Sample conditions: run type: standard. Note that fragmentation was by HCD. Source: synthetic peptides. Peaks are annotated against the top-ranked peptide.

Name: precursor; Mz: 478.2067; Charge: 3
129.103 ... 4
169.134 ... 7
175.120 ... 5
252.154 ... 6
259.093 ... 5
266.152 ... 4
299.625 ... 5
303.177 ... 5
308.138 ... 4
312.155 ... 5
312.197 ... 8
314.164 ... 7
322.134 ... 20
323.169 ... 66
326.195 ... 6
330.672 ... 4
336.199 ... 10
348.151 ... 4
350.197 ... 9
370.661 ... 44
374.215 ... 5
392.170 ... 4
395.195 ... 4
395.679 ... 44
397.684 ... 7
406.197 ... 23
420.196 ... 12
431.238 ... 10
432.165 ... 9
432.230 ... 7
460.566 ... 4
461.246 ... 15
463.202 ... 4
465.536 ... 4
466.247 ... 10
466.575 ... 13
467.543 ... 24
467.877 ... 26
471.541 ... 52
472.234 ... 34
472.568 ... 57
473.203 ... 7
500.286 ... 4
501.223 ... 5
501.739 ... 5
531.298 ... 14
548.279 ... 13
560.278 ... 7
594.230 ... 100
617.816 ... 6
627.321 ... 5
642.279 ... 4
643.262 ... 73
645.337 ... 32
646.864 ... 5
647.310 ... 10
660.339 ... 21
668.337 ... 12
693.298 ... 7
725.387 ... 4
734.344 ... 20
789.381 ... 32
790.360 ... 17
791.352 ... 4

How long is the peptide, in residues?
A total of 12 residues.

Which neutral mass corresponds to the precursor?
Computed: 1431.598 Da. Method: (m/z − 1.00728) × 3.

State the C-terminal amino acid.
R = arginine.

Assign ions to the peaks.
175.12 → y1
392.17 → y3
594.23 → y5
693.30 → y6
395.68 → y7^2
501.22 → y9^2
432.17 → b3
643.26 → b5
322.13 → b5^2
370.66 → b6^2
420.20 → b7^2
312.16 → internal PVD

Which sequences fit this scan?
C[Carbamidomethyl]RDPNPVDSGC[Carbamidomethyl]R
Probability correct: 99%
Probably mixed in: PTKQLMSSEQQR (3+, m/z 478.24): y2 303.18, y3 431.24, y4 560.28, y5 647.31, y6 734.34